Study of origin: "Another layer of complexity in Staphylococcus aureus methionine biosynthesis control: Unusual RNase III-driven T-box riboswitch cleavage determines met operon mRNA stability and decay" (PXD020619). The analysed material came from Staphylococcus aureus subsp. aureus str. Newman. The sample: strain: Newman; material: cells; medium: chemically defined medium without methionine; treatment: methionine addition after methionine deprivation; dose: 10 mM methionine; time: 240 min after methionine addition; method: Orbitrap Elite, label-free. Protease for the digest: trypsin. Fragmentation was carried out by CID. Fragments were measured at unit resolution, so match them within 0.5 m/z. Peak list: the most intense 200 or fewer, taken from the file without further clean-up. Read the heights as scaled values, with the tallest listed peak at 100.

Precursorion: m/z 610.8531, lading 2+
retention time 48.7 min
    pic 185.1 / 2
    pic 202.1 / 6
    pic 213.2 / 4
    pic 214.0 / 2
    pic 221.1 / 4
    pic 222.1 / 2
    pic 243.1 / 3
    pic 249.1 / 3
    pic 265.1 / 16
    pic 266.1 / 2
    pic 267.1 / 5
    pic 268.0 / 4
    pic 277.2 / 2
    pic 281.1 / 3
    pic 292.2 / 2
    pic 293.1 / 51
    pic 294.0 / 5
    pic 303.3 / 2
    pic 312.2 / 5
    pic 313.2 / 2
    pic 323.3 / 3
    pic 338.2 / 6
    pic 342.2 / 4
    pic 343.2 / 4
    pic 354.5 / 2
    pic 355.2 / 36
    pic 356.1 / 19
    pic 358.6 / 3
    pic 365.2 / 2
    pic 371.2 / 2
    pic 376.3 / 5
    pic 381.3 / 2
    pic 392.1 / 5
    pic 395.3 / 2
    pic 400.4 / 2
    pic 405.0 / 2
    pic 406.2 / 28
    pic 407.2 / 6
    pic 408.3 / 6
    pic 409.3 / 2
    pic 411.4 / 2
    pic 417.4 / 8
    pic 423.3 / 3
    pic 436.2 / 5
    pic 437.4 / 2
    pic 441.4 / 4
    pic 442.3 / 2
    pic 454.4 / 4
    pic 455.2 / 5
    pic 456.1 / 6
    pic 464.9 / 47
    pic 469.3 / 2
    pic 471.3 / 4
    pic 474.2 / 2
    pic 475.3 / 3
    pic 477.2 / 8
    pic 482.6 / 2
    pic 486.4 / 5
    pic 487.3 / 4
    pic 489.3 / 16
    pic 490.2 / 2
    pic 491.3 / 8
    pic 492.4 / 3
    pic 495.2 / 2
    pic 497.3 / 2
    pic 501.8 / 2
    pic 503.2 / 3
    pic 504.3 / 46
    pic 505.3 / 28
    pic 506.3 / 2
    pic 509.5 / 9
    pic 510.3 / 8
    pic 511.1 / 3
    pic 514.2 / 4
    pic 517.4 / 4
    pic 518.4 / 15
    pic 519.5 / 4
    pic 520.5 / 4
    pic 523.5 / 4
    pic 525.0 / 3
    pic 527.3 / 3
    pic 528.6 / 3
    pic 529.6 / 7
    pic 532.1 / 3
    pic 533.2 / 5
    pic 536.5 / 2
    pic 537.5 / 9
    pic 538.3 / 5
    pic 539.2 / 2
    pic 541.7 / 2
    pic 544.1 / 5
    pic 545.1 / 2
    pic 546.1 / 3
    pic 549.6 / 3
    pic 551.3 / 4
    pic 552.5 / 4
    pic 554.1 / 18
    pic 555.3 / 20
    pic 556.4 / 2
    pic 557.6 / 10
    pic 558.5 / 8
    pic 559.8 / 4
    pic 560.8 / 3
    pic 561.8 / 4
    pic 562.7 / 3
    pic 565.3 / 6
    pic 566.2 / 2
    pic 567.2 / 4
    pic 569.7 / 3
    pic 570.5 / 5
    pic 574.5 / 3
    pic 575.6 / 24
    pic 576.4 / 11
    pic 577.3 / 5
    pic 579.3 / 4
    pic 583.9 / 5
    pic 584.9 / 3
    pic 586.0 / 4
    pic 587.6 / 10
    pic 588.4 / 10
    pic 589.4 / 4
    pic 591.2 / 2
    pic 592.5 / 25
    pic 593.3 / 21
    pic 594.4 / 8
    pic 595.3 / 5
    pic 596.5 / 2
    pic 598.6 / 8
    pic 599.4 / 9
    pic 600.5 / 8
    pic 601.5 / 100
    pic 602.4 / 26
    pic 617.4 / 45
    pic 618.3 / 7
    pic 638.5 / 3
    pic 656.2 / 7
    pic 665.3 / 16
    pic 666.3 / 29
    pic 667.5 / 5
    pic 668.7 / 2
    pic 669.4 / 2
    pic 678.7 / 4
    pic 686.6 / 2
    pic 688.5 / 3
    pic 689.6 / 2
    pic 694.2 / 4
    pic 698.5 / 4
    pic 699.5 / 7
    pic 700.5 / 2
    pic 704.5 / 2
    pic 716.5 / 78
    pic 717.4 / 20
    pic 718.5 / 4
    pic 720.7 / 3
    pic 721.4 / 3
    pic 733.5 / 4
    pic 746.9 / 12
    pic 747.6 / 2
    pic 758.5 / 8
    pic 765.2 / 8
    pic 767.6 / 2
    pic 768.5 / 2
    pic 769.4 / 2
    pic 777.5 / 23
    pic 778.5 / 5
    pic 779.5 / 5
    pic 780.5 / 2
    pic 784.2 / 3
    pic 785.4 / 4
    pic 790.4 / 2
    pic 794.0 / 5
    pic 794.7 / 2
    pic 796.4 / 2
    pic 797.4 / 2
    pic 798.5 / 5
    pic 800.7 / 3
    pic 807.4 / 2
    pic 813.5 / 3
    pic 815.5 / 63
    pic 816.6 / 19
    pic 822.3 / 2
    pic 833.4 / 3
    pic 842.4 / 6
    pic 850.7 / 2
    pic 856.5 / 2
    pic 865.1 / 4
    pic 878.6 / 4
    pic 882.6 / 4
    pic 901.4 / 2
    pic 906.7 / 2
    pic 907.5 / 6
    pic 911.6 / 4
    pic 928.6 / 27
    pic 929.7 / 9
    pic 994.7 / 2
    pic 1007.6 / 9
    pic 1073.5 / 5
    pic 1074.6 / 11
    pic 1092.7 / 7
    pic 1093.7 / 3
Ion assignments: 303.3 is y2; 417.4 is y3; 504.3 is y4; 617.4 is y5; 716.5 is y6; 815.5 is y7; 928.6 is y8; 464.9 is y8++; 293.1 is b2; 406.2 is b3; 505.3 is b4; 1074.6 is b9; 265.1 is a2; 477.2 is a4; 601.5 is prec-H2O++; 407.2 is b3 M+1; 506.3 is b4 M+1; 618.3 is y5 M+1; 816.6 is y7 M+1; 929.7 is y8 M+1
Candidate: YEIVVLSNRK
Confidence in the match: 0.99
Molecular formula: C55H93N15O16
Precursor error: -0.7 ppm
Share of listed intensity explained: 39%